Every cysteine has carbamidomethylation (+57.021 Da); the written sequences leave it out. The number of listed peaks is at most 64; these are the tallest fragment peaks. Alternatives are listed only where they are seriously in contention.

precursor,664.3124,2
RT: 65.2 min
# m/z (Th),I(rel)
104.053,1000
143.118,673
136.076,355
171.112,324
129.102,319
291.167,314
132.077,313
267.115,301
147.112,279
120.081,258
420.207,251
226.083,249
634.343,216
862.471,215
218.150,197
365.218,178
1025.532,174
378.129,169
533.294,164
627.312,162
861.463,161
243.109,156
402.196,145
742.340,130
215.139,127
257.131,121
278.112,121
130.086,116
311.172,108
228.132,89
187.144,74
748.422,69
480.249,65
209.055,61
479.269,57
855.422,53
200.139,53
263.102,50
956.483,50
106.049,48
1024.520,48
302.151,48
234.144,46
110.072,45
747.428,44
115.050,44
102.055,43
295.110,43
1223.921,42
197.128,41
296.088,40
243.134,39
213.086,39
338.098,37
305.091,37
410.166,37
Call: NQETLDFDFAK
Estimated probability: 0.99
PTMs: none | Bond coverage: 8 of 10 | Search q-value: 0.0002 | Observed mass: 1326.610 Da | Order not shown by the fragments: N1-Q2, E3-T4
Matched peaks: [(147.112, "y(1) +K"), (218.150, "y(2) +A"), (365.218, "y(3) +F"), (480.249, "y(4) +D"), (627.312, "y(5) +F"), (742.340, "y(6) +D"), (855.422, "y(7) +L"), (243.109, "b(2) +NQ"), (129.102, "y(1)-H2O"), (130.086, "y(1)-NH3"), (200.139, "y(2)-H2O"), (226.083, "b(2)-NH3"), (378.129, "internal-DFD"), (102.055, "immonium E"), (120.081, "immonium F")]
Likely also present: GLMYNLTLEGSK/2 at m/z 663.34, with b(2) 171.112, y(2) 234.144, y(3) 291.167, b(3) 302.151, y(4) 420.207, y(5) 533.294, y(6) 634.343, y(7) 747.428, y(8) 861.463

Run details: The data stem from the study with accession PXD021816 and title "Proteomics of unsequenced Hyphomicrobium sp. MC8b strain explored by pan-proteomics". The sample originates from Hyphomicrobium sp. MC8b. Cell pellets lysed in LDS buffer with bead beating; short SDS-PAGE, single gel band in-gel trypsin digestion; nanoLC C18 90-min gradient on Q Exactive HF, Top20 data-dependent HCD, label-free quantification. Proteolysis: trypsin. Analysis was carried out on Q Exactive HF.